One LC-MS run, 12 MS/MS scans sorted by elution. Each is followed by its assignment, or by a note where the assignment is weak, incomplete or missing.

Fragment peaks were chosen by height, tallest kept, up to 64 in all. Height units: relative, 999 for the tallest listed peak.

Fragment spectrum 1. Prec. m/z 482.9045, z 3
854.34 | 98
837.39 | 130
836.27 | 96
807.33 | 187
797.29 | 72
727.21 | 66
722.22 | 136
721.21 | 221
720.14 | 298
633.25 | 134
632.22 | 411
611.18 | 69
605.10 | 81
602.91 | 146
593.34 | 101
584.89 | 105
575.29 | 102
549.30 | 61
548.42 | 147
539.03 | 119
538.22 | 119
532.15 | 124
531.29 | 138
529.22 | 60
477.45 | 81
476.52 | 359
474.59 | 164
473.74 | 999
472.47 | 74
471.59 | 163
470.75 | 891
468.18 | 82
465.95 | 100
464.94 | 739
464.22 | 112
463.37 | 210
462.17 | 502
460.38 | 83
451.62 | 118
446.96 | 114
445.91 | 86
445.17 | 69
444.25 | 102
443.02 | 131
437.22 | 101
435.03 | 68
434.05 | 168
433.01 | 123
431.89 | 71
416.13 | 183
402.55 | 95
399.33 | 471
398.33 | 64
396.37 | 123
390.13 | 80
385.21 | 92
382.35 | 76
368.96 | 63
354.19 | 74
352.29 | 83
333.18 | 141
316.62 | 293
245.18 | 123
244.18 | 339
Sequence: ELEEKN[+0.9840]AGLEADK
Assignment confidence: 0.98
Intensity explained: 34%; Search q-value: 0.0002
Fragment ions: 316.62: y6^2+, 333.18: y3, 352.29: y7^2+, 354.19: b3-H2O, 399.33: b7-H2O^2+, 462.17: y4, 473.74: y9^2+, 529.22: y10-H2O^2+, 538.22: y10^2+, 575.29: y5, 593.34: b11^2+, 602.91: y11^2+, 611.18: b5-H2O, 632.22: y6, 633.25: y6 iso1, 727.21: b6-NH3, 797.29: b7-H2O

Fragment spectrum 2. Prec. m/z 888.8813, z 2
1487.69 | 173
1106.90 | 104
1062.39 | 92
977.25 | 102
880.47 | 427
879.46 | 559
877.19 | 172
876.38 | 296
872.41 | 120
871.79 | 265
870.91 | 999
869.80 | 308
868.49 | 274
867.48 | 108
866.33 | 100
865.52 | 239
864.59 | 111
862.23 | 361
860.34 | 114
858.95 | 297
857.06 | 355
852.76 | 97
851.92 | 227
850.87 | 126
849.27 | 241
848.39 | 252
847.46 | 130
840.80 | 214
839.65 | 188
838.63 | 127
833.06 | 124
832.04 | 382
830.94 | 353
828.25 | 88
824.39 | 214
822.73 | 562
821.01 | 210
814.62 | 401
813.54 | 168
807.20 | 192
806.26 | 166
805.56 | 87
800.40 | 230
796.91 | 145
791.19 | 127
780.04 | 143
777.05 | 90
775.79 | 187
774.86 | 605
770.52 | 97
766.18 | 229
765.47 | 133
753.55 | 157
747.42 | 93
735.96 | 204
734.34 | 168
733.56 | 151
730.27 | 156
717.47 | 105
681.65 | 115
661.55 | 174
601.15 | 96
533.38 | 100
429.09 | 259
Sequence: LN[+0.9840]ADADDDVNAEKDDR
Assignment confidence: 0.95
Intensity explained: 13%; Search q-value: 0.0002
Fragment ions: 533.38: y4, 601.15: b6, 733.56: y6, 774.86: y14^2+, 847.46: y7, 879.46: precursor-H2O^2+, 1487.69: b14

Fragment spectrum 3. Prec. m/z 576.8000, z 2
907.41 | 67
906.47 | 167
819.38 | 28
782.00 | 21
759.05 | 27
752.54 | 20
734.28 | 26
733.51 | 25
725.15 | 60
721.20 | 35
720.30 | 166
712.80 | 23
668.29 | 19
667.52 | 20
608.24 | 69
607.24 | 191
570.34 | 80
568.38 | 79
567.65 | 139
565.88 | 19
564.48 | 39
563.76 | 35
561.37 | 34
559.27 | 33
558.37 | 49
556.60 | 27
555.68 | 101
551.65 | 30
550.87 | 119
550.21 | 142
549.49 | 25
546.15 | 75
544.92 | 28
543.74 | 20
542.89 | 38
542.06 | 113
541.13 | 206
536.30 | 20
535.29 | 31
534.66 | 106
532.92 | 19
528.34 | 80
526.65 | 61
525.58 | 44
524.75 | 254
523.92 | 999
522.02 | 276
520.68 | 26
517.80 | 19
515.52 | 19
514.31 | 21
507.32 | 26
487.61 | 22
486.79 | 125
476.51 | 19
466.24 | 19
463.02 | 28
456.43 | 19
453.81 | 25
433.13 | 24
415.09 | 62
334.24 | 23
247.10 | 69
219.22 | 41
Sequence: FVSVIGSN[+0.9840]GSGK
Assignment confidence: 0.90
Intensity explained: 25%; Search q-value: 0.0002
Fragment ions: 247.10: b2, 334.24: b3, 433.13: b4, 528.34: b5-H2O, 550.21: y6, 567.65: precursor-H2O^2+, 607.24: y7, 608.24: y7 iso1, 720.30: y8, 721.20: y8 iso1, 819.38: y9, 906.47: y10, 907.41: y10 iso1

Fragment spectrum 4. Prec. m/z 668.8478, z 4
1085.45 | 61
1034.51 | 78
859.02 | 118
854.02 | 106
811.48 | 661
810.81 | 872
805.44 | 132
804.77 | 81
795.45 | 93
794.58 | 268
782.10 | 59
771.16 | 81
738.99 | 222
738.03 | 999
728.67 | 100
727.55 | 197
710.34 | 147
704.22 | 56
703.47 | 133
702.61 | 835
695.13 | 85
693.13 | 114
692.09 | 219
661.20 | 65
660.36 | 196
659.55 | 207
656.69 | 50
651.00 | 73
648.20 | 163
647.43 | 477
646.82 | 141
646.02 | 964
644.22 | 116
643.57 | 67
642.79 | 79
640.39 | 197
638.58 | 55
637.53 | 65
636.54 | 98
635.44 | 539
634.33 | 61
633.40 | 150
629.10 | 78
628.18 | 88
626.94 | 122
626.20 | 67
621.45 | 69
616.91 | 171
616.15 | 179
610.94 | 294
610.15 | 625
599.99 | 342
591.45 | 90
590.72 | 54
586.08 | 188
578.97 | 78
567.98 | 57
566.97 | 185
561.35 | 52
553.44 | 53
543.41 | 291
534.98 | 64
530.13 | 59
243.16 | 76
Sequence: LESLKQEQEIALASQN[+0.9840]DIKEQEK
Assignment confidence: 0.60
Runners-up: LESLKQEQEIALASQ[+0.9840]NDIKEQEK [0.25]; LESLKQEQEIALASQNDIKEQ[+0.9840]EK [0.10]
Fragment ions, assuming the first: 243.16: b2, 530.13: y14^3+, 543.41: b9^2+ or a5, 553.44: b5-H2O, 599.99: b10^2+, 635.44: b11^2+, 646.02: y11^2+, 692.09: b12^2+, 702.61: y12^2+, 727.55: b13^2+, 738.03: y13^2+, 771.16: b14^2+, 794.58: y14^2+, 810.81: y21^3+, 854.02: y22^3+, 859.02: y15^2+, 1085.45: b9

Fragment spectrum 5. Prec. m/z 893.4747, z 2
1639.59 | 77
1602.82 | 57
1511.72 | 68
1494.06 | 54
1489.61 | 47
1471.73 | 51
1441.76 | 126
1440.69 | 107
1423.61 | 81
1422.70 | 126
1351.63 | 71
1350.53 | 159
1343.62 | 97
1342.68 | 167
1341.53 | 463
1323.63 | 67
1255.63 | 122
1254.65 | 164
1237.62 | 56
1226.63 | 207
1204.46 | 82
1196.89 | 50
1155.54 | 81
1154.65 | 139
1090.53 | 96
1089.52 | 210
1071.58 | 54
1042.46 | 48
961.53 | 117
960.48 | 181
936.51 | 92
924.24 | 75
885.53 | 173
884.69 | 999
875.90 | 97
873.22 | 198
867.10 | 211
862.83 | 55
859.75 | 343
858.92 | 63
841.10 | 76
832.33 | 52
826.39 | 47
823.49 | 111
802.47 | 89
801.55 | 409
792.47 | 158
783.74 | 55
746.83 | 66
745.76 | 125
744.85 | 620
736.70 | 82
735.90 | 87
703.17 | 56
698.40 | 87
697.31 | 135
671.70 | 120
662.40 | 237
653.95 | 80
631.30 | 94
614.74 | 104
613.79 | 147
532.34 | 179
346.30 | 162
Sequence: AILFN[+0.9840]HESEIVSVAQK
Assignment confidence: 0.99
Intensity explained: 63%; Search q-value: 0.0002; Organism: Eubacterium limosum
Fragment ions: 346.30: y3, 532.34: y5, 613.79: y11^2+, 631.30: y6, 662.40: y12-H2O^2+ or b12-H2O^2+, 697.31: b6, 744.85: y13^2+, 792.47: y14-H2O^2+, 801.55: y14^2+, 826.39: b7, 873.22: y8, 884.69: precursor-H2O^2+, 960.48: y9, 961.53: y9 iso1, 1042.46: b9, 1071.58: y10-H2O, 1089.52: y10, 1090.53: y10 iso1, 1226.63: y11, 1237.62: b11-NH3, 1254.65: b11, 1255.63: b11 iso1, 1341.53: y12, 1342.68: y12 iso1, 1422.70: b13-H2O, 1440.69: b13, 1471.73: y13-NH3, 1511.72: b14, 1639.59: b15

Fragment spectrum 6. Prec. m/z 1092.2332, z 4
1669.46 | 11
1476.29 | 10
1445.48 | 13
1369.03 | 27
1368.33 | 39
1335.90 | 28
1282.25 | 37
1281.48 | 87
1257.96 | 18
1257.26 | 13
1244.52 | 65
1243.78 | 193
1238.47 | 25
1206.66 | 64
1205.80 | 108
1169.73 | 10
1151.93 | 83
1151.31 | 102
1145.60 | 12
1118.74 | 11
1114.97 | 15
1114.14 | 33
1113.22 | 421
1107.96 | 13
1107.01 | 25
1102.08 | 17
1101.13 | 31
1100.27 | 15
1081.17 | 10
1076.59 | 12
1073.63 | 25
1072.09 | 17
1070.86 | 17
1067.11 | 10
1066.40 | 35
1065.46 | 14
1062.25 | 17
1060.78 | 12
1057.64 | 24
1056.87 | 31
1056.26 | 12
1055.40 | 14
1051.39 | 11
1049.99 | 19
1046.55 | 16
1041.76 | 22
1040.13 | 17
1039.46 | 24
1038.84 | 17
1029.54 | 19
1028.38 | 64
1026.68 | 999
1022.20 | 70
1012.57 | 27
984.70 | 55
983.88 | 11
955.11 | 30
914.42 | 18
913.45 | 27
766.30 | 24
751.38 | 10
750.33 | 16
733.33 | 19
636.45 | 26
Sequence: FDPYLNYDPGTMSPYQHGEVFVTDDGAETDLDLGHYER with an M+2 precursor
Assignment confidence: 0.80
Runners-up: FDPYLNYDPGTMSPYQ[+0.9840]HGEVFVTDDGAETDLDLGHYER with an M+1 precursor [0.05]; other [0.15]
Organism: Eubacterium limosum
Fragment ions, assuming the first: 636.45: b5, 913.45: b7, 914.42: b7 iso1, 1026.68: y18^2+, 1028.38: b8, 1029.54: b8 iso1, 1113.22: y30^3+, 1151.31: y31^3+, 1205.80: y32^3+, 1238.47: y22^2+, 1243.78: y33^3+, 1281.48: y34^3+, 1335.90: y35^3+

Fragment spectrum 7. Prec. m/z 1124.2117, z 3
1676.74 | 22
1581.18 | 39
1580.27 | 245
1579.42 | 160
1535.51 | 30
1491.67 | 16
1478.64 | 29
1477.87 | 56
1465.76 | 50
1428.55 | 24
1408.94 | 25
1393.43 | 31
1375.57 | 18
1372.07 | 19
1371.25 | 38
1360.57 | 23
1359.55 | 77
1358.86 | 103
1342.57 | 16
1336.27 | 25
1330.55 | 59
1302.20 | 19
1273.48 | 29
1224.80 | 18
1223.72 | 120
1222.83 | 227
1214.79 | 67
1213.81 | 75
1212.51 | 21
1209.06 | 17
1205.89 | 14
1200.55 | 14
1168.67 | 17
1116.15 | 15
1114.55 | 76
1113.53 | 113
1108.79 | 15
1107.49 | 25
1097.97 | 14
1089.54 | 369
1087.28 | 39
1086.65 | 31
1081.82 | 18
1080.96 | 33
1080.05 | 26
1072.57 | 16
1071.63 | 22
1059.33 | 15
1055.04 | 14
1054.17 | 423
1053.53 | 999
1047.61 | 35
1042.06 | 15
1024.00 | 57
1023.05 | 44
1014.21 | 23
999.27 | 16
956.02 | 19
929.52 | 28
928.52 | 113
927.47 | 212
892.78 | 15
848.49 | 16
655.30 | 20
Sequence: NVPMNVGGGPLYGHSTLGEDYVWPELAVN[+0.9840]GAR
Assignment confidence: 0.60
Runners-up: other [0.40]
Fragment ions: 927.47: y9, 928.52: y9 iso1, 1053.53: y30^3+, 1080.05: b21^2+, 1086.65: y20^2+, 1113.53: y10, 1114.55: y10 iso1, 1212.51: y11, 1222.83: b23^2+, 1358.86: y26^2+, 1579.42: y30^2+

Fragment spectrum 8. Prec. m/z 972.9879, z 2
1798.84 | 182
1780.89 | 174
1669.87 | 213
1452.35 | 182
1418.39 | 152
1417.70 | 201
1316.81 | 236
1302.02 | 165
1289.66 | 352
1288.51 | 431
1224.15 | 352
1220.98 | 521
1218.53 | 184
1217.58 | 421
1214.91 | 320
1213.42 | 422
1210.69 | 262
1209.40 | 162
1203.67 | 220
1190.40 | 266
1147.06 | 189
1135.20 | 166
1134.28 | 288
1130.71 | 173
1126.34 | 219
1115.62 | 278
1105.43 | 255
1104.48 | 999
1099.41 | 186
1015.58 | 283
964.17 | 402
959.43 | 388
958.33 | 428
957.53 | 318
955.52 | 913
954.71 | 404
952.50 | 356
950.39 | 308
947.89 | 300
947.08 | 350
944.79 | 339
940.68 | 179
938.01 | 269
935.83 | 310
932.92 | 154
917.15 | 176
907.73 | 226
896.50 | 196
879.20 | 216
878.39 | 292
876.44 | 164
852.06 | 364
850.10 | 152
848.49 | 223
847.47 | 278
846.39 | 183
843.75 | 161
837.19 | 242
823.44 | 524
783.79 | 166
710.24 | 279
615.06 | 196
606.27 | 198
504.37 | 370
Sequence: LETIAEALEQ[+0.9840]NDLDLEK
Assignment confidence: 0.50
Runners-up: LETIAEALEQN[+0.9840]DLDLEK [0.45]
Organism: Eubacterium limosum
Fragment ions, assuming the first: 504.37: y4, 710.24: b7-H2O, 823.44: b8-H2O, 846.39: y7, 852.06: y15^2+, 952.50: b9-H2O, 964.17: precursor-H2O^2+, 1099.41: b10, 1104.48: y9, 1105.43: y9 iso1, 1213.42: b11, 1217.58: y10, 1218.53: y10 iso1, 1288.51: y11, 1289.66: y11 iso1, 1417.70: y12, 1669.87: b15, 1780.89: b16-H2O, 1798.84: b16

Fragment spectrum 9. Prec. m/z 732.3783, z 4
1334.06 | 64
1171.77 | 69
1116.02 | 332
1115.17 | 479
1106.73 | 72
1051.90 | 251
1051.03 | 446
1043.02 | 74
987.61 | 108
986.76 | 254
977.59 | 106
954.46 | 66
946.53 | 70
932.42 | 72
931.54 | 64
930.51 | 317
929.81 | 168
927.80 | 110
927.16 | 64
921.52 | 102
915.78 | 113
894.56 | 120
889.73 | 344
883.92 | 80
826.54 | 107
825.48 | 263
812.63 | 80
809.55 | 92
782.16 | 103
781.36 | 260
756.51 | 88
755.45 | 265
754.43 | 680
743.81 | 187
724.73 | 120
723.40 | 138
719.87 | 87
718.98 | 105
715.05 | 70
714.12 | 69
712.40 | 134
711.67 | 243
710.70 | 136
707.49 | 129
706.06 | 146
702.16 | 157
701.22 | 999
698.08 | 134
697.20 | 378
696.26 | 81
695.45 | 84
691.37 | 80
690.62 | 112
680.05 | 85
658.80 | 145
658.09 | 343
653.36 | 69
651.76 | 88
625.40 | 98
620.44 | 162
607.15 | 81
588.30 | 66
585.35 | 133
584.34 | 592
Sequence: YN[+0.9840]GGVPKDELNNENLEALEAGLPNLLK with an M+1 precursor
Assignment confidence: 0.35
Runners-up: YNGGVPKDELNN[+0.9840]ENLEALEAGLPNLLK with an M+1 precursor [0.25]; YNGGVPKDELN[+0.9840]NENLEALEAGLPNLLK with an M+1 precursor [0.20]; YNGGVPKDELNNEN[+0.9840]LEALEAGLPNLLK with an M+1 precursor [0.05]; other [0.15]
Fragment ions, assuming the first: 584.34: y5, 585.35: y5 iso1, 651.76: b12^2+, 697.20: y6, 698.08: y6 iso1, 707.49: b13-H2O^2+, 754.43: y7, 755.45: y7 iso1, 812.63: y15^2+, 825.48: y8, 826.54: y8 iso1, 894.56: b16^2+, 929.81: b17^2+, 954.46: y9, 977.59: b18-H2O^2+, 986.76: b18^2+, 1051.03: b19^2+, 1115.17: b21^2+, 1171.77: b22^2+

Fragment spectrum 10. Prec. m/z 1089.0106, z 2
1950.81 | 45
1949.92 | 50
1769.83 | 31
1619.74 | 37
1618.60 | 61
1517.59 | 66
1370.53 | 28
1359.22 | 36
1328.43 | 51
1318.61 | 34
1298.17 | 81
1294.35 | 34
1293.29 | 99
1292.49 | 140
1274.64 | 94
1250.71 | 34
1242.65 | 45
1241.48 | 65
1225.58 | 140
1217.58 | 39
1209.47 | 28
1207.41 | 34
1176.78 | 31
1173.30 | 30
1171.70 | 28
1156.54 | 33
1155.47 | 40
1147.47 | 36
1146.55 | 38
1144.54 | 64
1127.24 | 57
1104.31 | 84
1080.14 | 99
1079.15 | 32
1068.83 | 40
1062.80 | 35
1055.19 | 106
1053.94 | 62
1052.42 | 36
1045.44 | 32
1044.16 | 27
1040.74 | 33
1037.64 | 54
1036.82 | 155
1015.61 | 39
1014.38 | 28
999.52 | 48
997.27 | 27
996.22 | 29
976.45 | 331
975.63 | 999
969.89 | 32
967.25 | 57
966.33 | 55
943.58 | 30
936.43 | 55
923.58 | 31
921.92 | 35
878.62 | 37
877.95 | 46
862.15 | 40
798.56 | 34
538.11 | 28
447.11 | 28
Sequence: VQPSFTFENN[+0.9840]DVFLEFDK
Assignment confidence: 0.60
Runners-up: VQPSFTFEN[+0.9840]NDVFLEFDK [0.10]; other [0.30]
Fragment ions, assuming the first: 538.11: y4, 936.43: b8, 975.63: y16^2+, 1080.14: precursor-H2O^2+, 1241.48: y10, 1242.65: y10 iso1, 1370.53: y11, 1517.59: y12, 1618.60: y13, 1619.74: y13 iso1, 1949.92: y16, 1950.81: y16 iso1

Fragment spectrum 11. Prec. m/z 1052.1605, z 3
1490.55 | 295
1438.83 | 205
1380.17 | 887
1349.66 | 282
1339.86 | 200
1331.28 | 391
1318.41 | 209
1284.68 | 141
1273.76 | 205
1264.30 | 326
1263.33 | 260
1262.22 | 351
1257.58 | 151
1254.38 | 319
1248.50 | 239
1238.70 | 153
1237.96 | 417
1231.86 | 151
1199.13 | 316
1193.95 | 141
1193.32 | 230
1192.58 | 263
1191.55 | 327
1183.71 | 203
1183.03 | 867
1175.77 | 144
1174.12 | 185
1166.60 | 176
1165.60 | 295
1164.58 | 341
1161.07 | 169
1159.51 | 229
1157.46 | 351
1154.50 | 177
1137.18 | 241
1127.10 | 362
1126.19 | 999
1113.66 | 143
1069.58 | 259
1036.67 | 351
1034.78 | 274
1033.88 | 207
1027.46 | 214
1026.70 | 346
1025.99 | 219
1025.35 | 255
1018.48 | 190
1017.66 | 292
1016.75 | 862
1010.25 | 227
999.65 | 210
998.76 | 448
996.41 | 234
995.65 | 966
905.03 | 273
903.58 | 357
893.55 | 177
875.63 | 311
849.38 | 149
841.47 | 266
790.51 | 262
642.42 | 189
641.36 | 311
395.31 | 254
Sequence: LEDTPAYINFPGTEDSVN[+0.9840]YGESIFVGYR
Assignment confidence: 0.70
Runners-up: LEDTPAYIN[+0.9840]FPGTEDSVNYGESIFVGYR [0.05]; other [0.25]
Fragment ions, assuming the first: 395.31: y3, 641.36: y5, 790.51: b7, 841.47: y7, 903.58: b8, 1069.58: y19^2+, 1157.46: b21^2+, 1164.58: b10, 1165.60: b10 iso1, 1183.03: y21^2+, 1257.58: b23^2+, 1331.28: b24^2+, 1339.86: y24-H2O^2+

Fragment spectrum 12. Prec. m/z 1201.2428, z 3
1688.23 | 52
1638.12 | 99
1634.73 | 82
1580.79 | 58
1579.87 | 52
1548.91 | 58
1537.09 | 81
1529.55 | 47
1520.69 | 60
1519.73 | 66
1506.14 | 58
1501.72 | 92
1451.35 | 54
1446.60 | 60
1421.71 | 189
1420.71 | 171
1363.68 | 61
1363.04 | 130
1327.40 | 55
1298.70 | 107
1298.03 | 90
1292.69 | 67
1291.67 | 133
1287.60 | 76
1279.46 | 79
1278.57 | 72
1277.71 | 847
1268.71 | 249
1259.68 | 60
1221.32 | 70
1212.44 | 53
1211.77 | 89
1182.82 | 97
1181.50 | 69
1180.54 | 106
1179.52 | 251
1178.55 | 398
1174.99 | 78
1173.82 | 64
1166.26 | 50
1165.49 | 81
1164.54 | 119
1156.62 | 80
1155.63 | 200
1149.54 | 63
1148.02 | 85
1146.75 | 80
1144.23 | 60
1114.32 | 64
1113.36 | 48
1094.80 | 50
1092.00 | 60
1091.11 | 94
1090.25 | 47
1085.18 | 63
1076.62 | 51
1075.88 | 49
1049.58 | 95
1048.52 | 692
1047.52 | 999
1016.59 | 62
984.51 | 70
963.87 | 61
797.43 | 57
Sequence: ILTDSAC[+57.0215]DMPAEELEKYDVELMPLYVIEGEK with an M+1 precursor
Assignment confidence: 0.90
Intensity explained: 61%; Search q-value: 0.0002
Fragment ions: 1047.52: y9, 1048.52: y9 iso1, 1091.11: b19^2+, 1155.63: b20^2+, 1178.55: y10, 1179.52: y10 iso1, 1268.71: b22-H2O^2+, 1277.71: b22^2+, 1291.67: y11, 1292.69: y11 iso1, 1298.03: y22^2+, 1363.04: y23^2+, 1420.71: y12, 1421.71: y12 iso1, 1501.72: y13-H2O, 1519.73: y13, 1520.69: y13 iso1, 1579.87: y27^2+, 1634.73: y14 or b28^2+

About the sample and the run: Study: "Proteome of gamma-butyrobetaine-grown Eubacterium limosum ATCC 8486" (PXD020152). The sample material stems from Eubacterium limosum. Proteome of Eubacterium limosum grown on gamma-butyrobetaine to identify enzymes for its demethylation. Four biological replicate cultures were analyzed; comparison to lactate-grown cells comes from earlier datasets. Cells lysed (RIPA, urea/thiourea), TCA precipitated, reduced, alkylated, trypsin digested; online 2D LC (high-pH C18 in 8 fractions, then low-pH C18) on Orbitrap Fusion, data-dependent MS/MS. Sample conditions: strain: ATCC 8486; genome: CP019962.1; material: cells; treatment: gamma-butyrobetaine as growth substrate; dose: 50 mM; medium: defined anaerobic low salt medium. The digesting enzyme was trypsin. The mass spectrometer used for acquisition was Orbitrap Fusion. Fragment tolerance: 0.5 m/z.